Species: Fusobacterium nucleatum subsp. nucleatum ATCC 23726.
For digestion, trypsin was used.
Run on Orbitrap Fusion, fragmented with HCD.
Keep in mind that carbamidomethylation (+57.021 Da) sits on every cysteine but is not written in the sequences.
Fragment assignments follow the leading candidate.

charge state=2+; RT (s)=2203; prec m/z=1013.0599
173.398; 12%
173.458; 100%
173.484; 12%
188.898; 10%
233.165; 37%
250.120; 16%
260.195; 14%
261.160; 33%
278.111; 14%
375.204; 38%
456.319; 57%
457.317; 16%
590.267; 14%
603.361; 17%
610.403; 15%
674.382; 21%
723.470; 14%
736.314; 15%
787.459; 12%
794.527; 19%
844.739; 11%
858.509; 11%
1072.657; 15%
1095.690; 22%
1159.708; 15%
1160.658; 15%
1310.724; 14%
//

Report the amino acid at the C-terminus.
That is lysine (K).

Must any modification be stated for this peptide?
Yes. Modification(s): oxidation on M14.

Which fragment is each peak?
a2 (233.17) | y2 (260.20) | b2 (261.16) | b3 (375.20) | y4 (456.32) | y5 (603.36) | y6 (674.38) | y7 (787.46) | y8 (858.51) | y10 (1072.66)

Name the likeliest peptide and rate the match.
* FLNYNTLSTLALAM[+15.9949]PVLK	99%

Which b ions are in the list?
b2 and b3.